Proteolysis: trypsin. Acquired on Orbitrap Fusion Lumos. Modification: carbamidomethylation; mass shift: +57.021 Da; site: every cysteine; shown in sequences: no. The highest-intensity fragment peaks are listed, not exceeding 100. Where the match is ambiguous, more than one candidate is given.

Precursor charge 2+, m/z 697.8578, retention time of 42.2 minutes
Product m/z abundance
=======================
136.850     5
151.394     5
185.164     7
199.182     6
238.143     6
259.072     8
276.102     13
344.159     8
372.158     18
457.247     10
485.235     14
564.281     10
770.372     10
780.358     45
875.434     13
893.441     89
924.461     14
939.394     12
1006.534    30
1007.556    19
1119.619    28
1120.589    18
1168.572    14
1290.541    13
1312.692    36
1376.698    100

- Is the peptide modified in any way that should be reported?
  The answer is yes: oxidation on M2.

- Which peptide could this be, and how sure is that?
  QM[Oxidation]IILSENFQR (0.99)

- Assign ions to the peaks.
  893.44,y7
780.36,y6
1006.53,y8
1119.62,y9
372.16,b3-NH3
485.24,b4-NH3
276.10,b2
875.43,y7-H2O
564.28,y4
259.07,b2-NH3

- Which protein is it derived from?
  Cytoplasmic dynein 1 intermediate chain (sw, Q24246), residues 248 to 258 (other genes whose proteins hold it: 10).

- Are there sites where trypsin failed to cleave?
  No missed cleavages.